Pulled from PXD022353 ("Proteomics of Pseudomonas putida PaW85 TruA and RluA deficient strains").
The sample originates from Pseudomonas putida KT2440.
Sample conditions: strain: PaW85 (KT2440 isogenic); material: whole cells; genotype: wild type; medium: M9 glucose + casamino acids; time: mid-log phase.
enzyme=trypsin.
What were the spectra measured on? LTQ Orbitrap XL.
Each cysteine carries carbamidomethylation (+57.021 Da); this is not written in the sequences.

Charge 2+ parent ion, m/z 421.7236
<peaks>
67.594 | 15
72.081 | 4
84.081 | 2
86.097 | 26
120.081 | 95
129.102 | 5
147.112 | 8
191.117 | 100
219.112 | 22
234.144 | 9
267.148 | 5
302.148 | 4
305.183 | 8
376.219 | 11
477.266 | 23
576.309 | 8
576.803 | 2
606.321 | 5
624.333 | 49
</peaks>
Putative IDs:
1) AFFTAASK, 99%
Modified residues: none | Precursor error: -0.9 ppm | Cleavages seen: 6 of 7 | Protein match: NAD-specific glutamate dehydrogenase (gdhB, Q88L55) | Protein's organism: Pseudomonas putida | Order not fixed by the main ion series: A1-F2
Peak assignments:
147.112 → y1
234.144 → y2
305.183 → y3
376.219 → y4
477.266 → y5
624.333 → y6
219.112 → b2
129.102 → y1-H2O
606.321 → y6-H2O
191.117 → a2
84.081 → imm K-NH3
120.081 → imm F